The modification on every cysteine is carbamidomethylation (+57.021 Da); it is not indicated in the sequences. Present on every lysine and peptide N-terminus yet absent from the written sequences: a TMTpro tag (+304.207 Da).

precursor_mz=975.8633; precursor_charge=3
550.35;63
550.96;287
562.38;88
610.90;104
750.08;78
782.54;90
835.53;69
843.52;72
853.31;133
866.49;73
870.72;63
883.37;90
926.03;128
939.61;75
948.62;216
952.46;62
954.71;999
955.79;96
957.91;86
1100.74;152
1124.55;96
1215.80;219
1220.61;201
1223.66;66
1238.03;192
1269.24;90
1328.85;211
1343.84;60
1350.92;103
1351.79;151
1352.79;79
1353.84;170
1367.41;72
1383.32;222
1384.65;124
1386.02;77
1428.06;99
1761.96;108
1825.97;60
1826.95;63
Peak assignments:
y4	1100.74
y4²⁺	550.96
y5 +D	1215.80
y6 +I	1328.85
y7 +V	1428.06
y11²⁺	957.91
b7	1124.55
b10²⁺ +DQM	750.08
b13 +VID	1825.97
b16²⁺ +GCK	1238.03
b13+i	1826.95
Match: MVTM[Oxidation]VEIDQMVIDGCKK
Probability: 75%
Alternative assignments: MVTMVEIDQM[Oxidation]VIDGCKK 20%
Too few site-determining ions to place the modification firmly.
From protein: Spermine synthase (SMS, P52788)
Species: Homo sapiens
Measured neutral mass: 2924.568 Da

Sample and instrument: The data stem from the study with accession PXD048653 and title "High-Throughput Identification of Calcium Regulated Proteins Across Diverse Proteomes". This one is from Homo sapiens. Sample details: strain: HEK293T; material: cell lysate, soluble fraction after heating; treatment: thermal gradient 42-62 °C (PISA); fraction: 2. Proteins were cut into peptides with trypsin. The fragmentation method was CID, and the measurements were made on Orbitrap Eclipse. MS2 resolution: low (0.5 m/z tolerance).